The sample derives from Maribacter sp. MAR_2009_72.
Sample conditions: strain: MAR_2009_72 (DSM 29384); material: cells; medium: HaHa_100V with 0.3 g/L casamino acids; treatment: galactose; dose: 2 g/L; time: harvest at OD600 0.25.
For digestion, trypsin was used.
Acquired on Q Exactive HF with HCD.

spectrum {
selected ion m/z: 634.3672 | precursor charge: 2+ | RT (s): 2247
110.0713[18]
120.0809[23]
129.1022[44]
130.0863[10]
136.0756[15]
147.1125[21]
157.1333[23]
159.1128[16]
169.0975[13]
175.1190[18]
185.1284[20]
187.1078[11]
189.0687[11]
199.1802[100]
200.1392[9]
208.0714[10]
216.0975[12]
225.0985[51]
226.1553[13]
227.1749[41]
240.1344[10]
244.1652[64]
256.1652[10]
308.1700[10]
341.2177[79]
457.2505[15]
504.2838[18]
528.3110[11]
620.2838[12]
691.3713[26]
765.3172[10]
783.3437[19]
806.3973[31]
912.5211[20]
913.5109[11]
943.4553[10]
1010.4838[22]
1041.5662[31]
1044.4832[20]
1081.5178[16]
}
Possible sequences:
1) LLEGTTVNVPPK (90%)
Formula: C57H98N14O18
Calculated mass: 1266.7184 Da
Precursor mass error: +1.2 ppm
Cleavages seen: 5 of 11
Observed mass: 1266.720 Da
Matched peaks:
129.1022 → y1-H2O
130.0863 → y1-NH3
147.1125 → y1
199.1802 → a2
226.1553 → y2-H2O
227.1749 → b2
244.1652 → y2
341.2177 → y3
912.5211 → y9